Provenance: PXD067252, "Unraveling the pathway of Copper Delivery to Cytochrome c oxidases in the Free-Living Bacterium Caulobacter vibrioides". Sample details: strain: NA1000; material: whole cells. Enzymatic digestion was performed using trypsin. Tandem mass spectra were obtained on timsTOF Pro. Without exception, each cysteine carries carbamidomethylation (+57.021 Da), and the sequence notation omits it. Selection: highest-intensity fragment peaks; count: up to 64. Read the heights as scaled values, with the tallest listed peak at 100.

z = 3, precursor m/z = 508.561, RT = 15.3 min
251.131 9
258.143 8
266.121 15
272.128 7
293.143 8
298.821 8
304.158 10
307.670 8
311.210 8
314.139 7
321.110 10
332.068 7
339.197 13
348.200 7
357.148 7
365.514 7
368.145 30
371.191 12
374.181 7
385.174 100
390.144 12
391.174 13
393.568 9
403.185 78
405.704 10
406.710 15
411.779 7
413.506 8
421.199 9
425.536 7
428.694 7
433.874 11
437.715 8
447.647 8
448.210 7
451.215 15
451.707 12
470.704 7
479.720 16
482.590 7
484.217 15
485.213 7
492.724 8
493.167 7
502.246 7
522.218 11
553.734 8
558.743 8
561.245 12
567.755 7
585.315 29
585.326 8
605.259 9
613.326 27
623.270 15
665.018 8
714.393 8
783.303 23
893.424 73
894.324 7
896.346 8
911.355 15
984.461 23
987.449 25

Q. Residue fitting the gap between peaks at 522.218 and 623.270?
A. A residue mass of 101.048, that of threonine (T), matches the observed gap of 101.052.

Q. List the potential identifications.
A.
#1 HQHPLQCTMEKD (99%)

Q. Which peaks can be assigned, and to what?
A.
ion	m/z
internal EK	258.143
b2	266.121
internal HPL	348.200
b6^2	371.191
b3-18	385.174
internal QCT	390.144
b3	403.185
b7^2	451.215
b8-18^2	492.724
y4	522.218
b9-17^2	558.743
y9^2	561.245
a5	585.326
y5-18	605.259
b5	613.326
y5	623.270
y6	783.303
y7-17	894.324
y7	911.355
b8-18	984.461

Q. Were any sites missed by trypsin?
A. n = 1; after K11.